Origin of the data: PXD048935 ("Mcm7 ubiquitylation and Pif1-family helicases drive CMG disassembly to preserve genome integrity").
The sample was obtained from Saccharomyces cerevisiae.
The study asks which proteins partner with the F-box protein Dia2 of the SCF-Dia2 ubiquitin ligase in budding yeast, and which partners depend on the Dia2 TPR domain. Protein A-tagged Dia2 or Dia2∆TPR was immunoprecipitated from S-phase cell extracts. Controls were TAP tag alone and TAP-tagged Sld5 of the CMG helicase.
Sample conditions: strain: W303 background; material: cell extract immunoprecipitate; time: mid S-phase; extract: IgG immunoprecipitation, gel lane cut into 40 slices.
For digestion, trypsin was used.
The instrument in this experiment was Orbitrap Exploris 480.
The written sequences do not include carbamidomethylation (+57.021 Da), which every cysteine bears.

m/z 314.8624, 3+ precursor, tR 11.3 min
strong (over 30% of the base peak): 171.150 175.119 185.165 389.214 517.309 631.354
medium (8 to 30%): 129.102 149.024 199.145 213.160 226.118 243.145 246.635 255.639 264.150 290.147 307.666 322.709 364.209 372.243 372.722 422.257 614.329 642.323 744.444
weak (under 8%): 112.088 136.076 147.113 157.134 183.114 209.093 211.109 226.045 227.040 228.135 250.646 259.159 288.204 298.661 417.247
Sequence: VVINKVDR (secure, 99%)
Modified residues: none; Formula: C41H75N13O12; Calculated mass: 941.5658 Da; Precursor mass error: -0.5 ppm; Intensity explained: 75%; Bonds covered: 7 of 7; Protein match: Elongation factor 2 (EFT1, P32324); Taxon: Saccharomyces cerevisiae; Cleavage: one end was not made by the enzyme
Marked peaks: 112.09 R-NH3 immonium | 171.15 a2 | 175.12 y1 | 185.17 int(VI-CO) | 199.15 b2 | 213.16 int(VI) | 228.14 int(IN) | 243.15 int(NK) | 250.65 y4-NH3++ | 259.16 y4++ | 290.15 y2 | 307.67 y5-NH3++ | 364.21 y6-NH3++ | 372.72 y6++ | 389.21 y3 | 422.26 y7++ | 517.31 y4 | 614.33 y5-NH3 | 631.35 y5 | 744.44 y6